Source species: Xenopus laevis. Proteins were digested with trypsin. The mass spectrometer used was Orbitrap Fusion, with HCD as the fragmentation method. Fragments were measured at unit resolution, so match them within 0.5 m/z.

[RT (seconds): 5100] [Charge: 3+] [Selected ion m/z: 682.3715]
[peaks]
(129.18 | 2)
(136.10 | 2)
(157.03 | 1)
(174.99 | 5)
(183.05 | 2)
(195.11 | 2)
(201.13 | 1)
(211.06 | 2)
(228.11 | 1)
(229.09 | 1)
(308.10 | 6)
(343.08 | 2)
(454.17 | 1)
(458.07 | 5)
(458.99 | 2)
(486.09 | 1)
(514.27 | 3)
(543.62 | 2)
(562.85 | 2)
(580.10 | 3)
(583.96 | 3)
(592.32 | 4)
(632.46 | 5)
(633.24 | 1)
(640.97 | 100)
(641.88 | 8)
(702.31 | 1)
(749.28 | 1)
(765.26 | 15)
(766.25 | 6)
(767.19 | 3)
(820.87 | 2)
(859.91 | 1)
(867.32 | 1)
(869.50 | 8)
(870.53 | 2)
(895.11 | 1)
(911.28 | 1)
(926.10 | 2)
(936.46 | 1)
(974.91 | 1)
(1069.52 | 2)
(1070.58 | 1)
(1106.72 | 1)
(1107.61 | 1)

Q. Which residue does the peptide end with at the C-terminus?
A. It is arginine (R).

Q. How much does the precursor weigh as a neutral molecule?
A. Multiplying (m/z − 1.00728) by 3 gives a neutral mass of 2044.093 Da.

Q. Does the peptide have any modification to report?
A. No modifications to list.

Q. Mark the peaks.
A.
  174.99 y1 +R
  514.27 y4 +ILL
  543.62 y9^2
  592.32 y10^2 +P
  640.97 y11^2 +P
  869.50 y15^2
  580.10 y15^3
  195.11 b2 +PP
  308.10 b3 +I
  765.26 b7
  1069.52 y9-NH3
  1070.58 y9-NH3 M+1

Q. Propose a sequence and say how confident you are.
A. PPIPMNDPPPGFRDILLR
Confidence in the match: secure, 99%